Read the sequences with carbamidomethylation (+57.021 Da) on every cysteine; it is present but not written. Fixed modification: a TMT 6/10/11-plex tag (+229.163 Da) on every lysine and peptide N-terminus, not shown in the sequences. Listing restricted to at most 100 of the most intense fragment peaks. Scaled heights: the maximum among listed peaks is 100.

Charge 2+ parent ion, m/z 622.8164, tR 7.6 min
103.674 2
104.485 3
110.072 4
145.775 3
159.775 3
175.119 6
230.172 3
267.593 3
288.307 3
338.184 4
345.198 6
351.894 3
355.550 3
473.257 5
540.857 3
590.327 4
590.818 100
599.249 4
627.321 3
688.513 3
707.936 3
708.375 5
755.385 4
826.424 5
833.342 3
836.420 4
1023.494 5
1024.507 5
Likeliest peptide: DQPGQAPM[Oxidation]R
Confidence in the match: probable
Molecular formula: C48[13C]4H86N15[15N]O17S; Backbone bonds with an ion: 6 of 8; Neutral mass: 1243.618 Da
Assigned peaks:
y1: 175.119
tag ion: 230.172
b1: 345.198
b2: 473.257
precursor-CH4SO^2: 590.818
b4: 627.321
y7-CH4SO: 708.375
b5: 755.385
b6: 826.424

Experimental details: Species: Gallus gallus. The sample: strain: specific-pathogen-free chicken; material: bursa of Fabricius; fraction: 5. Digestion of the proteins employed trypsin. Fragmentation: HCD; instrument: Q Exactive Plus.